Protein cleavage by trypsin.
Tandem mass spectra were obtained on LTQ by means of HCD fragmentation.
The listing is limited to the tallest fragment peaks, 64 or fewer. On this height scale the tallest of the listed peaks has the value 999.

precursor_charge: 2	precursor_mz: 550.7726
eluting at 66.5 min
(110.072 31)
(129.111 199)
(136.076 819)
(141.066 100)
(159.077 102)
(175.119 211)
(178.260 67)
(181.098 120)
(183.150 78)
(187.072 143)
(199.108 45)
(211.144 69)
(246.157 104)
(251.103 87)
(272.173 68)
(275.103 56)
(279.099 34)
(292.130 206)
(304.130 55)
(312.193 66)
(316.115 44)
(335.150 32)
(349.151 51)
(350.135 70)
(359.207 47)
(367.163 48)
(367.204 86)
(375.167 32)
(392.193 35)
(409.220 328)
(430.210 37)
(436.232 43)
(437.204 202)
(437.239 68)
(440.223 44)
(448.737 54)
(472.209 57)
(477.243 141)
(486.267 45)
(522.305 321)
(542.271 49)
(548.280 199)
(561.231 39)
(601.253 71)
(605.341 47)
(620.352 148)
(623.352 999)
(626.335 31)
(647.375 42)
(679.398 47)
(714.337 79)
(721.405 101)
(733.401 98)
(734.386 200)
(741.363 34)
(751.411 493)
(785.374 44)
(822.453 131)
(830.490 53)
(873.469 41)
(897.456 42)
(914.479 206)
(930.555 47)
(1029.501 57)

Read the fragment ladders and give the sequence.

The precursor is at m/z 550.7726, its charge is 2+, and its neutral mass is 1099.531 Da.

Beginning at water plus a proton (19.018), read the y ions from the C-terminus:
y1 175.119: +156.101 = R
y2 246.157: +71.038 = A
y3 409.220: +163.063 = Y
y4 522.305: +113.085 = L/I
y5 623.352: +101.047 = T
y6 751.411: +128.059 = Q
y7 914.479: +163.068 = Y
y8 1029.501: +115.022 = D
Last y ion to MH+: 71.04 = A

The b series goes from the N-terminus, and its starting value is a proton (1.007):
b? 187.072: +186.065 = a mass that would fit W, or A + D, or E + G
b? 350.135: +163.063 = Y

We match the spectrum to ADYQTIYAR, calculated mass 1099.530 Da. Telling L from I takes more than these masses.

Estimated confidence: 0.99
Peak labels: 623.352 y5; 136.076 imm(Y); 751.411 y6; 409.220 y3; 522.305 y4; 175.119 y1; 292.130 int. YQ; 914.479 y7; 734.386 y6-NH3; 187.072 b2; 246.157 y2; 159.077 a2; 733.401 y6-H2O; 251.103 int. DY-CO; 367.204 y6-H2O++; 350.135 b3; 1029.501 y8; 448.737 y7-H2O++; 605.341 y5-H2O; 897.456 y7-NH3; 561.231 b5-H2O; 392.193 y3-NH3; 279.099 int. DY